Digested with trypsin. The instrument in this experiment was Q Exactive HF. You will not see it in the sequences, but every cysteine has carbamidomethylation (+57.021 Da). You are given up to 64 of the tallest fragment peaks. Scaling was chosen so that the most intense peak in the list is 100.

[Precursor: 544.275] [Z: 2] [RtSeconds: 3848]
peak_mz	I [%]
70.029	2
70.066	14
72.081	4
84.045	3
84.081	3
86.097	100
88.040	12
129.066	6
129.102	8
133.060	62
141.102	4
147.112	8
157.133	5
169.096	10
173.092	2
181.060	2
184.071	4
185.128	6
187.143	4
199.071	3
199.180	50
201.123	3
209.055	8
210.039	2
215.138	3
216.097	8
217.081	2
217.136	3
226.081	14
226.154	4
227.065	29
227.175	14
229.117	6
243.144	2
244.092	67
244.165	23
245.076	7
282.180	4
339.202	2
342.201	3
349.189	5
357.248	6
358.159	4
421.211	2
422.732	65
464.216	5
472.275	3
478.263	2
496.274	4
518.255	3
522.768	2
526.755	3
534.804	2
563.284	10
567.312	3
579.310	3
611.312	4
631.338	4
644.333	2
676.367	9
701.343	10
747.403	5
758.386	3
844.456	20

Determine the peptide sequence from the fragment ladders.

Precursor (2+) at m/z 544.275: neutral mass 1086.535 Da.

From the C-terminus, the y series, with water plus one proton (19.018) as its origin:
y1 147.112: +128.094 = K
y3 349.189: +202.077 = a gap consistent with A + M, or D + S, or T + T
y4 464.216: +115.027 = D
y5 563.284: +99.068 = V
y6 676.367: +113.083 = L/I
y7 747.403: +71.036 = A
y8 844.456: +97.053 = P
Remainder from the last y ion to MH+: 243.09 = a gap consistent with D + Q, or E + N, or G + W

What the steps support is {243.09}PALVD{202.077}K; they leave the rest open. I and L are not distinguished.

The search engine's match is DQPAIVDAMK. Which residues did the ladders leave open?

Gap 243.09 -> DQ (243.086)
Gap 202.077 -> AM (202.078)
Its calculated mass is 1086.538 Da, and the precursor gives 1086.535.

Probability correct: 0.99
Marked peaks: 86.097 (Imm-L/I) | 244.092 (b(2)) | 422.732 (y(8) 2+) | 227.065 (b(2)-NH3) | 844.456 (y(8)) | 70.066 (Imm-P) | 226.081 (b(2)-H2O) | 88.040 (a(1)) | 169.096 (internal PA) | 563.284 (y(5)) | 676.367 (y(6)) | 129.102 (y(1)-H2O) | 216.097 (a(2)) | 147.112 (y(1)) | 185.128 (internal AI) | 349.189 (y(3)) | 464.216 (y(4)) | 157.133 (internal AI-CO) | 747.403 (y(7)) | 282.180 (internal PAI) | 141.102 (internal PA-CO) | 72.081 (Imm-V) | 496.274 (internal PAIVD) | 84.081 (Imm-K-NH3) | 567.312 (internal PAIVDA) | 84.045 (Imm-Q-NH3)